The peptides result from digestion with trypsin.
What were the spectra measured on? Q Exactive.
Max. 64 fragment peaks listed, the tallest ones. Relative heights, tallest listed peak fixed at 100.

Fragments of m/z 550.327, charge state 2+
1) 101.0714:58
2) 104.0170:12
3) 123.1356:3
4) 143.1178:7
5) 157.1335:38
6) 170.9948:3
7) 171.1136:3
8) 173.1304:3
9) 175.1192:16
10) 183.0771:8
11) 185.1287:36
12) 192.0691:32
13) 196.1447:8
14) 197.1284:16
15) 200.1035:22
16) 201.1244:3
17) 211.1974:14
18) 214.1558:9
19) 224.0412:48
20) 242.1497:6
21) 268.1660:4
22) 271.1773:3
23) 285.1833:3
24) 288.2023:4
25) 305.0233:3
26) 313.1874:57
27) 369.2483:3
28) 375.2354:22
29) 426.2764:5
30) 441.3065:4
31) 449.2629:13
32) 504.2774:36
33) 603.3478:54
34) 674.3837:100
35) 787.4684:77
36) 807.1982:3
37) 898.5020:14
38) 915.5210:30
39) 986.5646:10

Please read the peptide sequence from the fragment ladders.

The precursor has m/z 550.327 and charge 2+, which gives a neutral mass of 1098.639 Da.

y ladder, read from the C-terminal end, beginning with water plus a proton (19.018):
y1 175.1192: +156.1014 = R
y2 288.2023: +113.0831 = L/I
y3 375.2354: +87.0331 = S
y4 504.2774: +129.0420 = E
y5 603.3478: +99.0704 = V
y6 674.3837: +71.0359 = A
y7 787.4684: +113.0847 = L/I
y8 915.5210: +128.0526 = Q
y9 986.5646: +71.0436 = A
Gap between the last y ion and the whole peptide (MH+): 113.08 = L/I

Stepping through the b ions from the N-terminus, beginning from a proton (1.007):
b2 185.1287: +184.1214 = tentatively A + L/I, order unknown
b3 313.1874: +128.0587 = Q
b4 426.2764: +113.0890 = L/I

The peptide comes out as LAQLAVESIR, calculated mass 1098.640 Da. The ladders do not distinguish L from I.

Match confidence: confident, 99%
Fragment ions: 101.07 Imm-Q, 143.12 internal AV-CO, 157.13 a(2), 171.11 internal AV, 173.13 internal SI-CO, 175.12 y(1), 185.13 b(2), 200.10 internal AQ, 201.12 internal SI, 214.16 internal QL-CO, 242.15 internal QL, 271.18 y(2)-NH3, 288.20 y(2), 313.19 b(3), 375.24 y(3), 426.28 b(4), 449.26 y(8)-H2O 2+, 504.28 y(4), 603.35 y(5), 674.38 y(6), 787.47 y(7), 898.50 y(8)-NH3, 915.52 y(8), 986.56 y(9)